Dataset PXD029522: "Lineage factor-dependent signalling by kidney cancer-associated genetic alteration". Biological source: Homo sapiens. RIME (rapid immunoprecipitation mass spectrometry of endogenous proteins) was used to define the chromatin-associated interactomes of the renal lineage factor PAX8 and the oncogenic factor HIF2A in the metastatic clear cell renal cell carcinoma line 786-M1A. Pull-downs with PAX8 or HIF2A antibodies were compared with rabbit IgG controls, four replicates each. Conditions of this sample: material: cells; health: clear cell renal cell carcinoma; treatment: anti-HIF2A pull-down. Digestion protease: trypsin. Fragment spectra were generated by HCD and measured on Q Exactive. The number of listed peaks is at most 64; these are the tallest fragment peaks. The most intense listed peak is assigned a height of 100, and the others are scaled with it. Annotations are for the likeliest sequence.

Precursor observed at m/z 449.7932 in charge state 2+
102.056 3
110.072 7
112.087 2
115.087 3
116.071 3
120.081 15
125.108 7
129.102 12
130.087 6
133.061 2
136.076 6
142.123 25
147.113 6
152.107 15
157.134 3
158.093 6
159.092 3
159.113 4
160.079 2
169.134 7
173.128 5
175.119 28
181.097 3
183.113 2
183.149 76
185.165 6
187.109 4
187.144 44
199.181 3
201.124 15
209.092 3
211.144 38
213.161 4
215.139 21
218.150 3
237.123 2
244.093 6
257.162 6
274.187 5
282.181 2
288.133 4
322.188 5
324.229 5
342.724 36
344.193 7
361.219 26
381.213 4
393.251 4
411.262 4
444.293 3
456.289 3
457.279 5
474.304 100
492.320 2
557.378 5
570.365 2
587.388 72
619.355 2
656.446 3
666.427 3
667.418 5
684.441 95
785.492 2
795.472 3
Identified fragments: 175.12 -> y1; 274.19 -> y2; 361.22 -> y3; 474.30 -> y4; 587.39 -> y5; 684.44 -> y6; 342.72 -> y6^2+; 785.49 -> y7; 393.25 -> y7^2+; 215.14 -> b2; 158.09 -> y1-NH3; 257.16 -> y2-NH3; 344.19 -> y3-NH3; 456.29 -> y4-H2O; 457.28 -> y4-NH3; 570.37 -> y5-NH3; 666.43 -> y6-H2O; 667.42 -> y6-NH3; 187.14 -> a2; 159.11 -> int SV-CO; 173.13 -> int LS-CO; 183.11 -> int LS-H2O; 183.15 -> int PL-CO; 187.11 -> int SV; 201.12 -> int LS; 211.14 -> int PL; 324.23 -> int PLL; 411.26 -> int PLLS; 112.09 -> Imm-R-NH3
Assignment: LTPLLSVR (prob. 99%)
Backbone bonds with an ion: 7 of 7; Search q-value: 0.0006; Protein match: Serrate RNA effector molecule homolog (SRRT, Q9BXP5); Position in protein: 670-677; Order taken from the database: none